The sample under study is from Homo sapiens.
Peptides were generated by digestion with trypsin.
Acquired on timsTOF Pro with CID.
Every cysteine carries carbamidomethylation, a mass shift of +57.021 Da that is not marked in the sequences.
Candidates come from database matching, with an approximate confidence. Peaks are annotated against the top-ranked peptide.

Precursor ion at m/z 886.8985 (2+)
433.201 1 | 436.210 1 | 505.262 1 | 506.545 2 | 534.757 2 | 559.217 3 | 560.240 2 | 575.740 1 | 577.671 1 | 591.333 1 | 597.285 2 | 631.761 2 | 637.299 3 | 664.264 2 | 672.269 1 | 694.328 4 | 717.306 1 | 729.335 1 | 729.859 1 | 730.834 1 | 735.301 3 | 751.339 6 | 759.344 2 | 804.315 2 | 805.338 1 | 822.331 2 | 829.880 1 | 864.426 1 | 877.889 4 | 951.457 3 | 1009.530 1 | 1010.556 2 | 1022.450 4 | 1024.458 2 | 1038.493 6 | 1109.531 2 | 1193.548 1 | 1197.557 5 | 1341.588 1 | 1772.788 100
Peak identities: b5 560.240, y6 751.339, b7-18 804.315, b7 822.331, y7 864.426, p-18(2+) 877.889, y8 951.457, b9 1022.450, p 1772.788
Putative peptide: DVCGKDFSLSSHHQR
Assignment confidence: probable, 90%
Other possibilities: none found
Formula: C73H113N25O25S
Calculated mass: 1771.8060 Da
Matched intensity: 67%
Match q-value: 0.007
From protein: Zinc finger protein 445 (ZNF445, P59923)
Protein's organism: Homo sapiens
Measured neutral mass: 1771.782 Da